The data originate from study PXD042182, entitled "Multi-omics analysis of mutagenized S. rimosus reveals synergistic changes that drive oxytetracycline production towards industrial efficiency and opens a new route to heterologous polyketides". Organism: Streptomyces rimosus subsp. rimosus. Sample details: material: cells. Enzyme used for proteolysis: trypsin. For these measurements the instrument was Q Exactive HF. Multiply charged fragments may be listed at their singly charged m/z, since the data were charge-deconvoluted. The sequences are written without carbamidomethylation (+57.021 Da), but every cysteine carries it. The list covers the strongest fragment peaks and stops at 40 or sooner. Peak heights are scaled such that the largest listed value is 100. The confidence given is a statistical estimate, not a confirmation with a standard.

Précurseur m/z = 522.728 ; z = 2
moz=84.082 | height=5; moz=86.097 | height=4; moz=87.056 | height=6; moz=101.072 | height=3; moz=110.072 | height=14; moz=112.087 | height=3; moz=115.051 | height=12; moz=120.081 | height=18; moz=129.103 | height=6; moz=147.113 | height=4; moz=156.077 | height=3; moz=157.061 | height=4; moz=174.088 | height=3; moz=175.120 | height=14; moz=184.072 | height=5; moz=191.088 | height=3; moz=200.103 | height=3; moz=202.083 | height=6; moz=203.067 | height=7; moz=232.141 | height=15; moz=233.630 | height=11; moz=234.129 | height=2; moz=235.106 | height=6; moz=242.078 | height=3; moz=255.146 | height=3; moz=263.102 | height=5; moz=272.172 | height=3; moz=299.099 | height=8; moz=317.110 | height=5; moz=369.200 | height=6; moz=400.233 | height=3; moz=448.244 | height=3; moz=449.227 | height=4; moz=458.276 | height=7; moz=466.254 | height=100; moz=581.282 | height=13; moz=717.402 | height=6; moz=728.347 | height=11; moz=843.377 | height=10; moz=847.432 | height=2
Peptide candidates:
- GGSDFDPHGR (secure)
Modified residues: none
Cleavages seen: 8 of 9
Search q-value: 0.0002
Protein match: Glutamate dehydrogenase (gdhA, A0ABY3YYN8)
Species: Streptomyces rimosus
Order not shown by the fragments: none
Peak assignments: 87.056 is a(2), 110.072 is imm(H), 112.087 is imm(R-NH3), 115.051 is b(2), 120.081 is imm(F), 174.088 is a(3), 175.120 is y(1), 184.072 is b(3)-H2O, 202.083 is b(3), 203.067 is SD internal, 232.141 is y(2), 263.102 is DF internal, 299.099 is b(4)-H2O, 317.110 is b(4), 369.200 is y(3), 448.244 is y(4)-H2O, 449.227 is y(4)-NH3, 466.254 is y(4), 581.282 is y(5), 728.347 is y(6), 843.377 is y(7)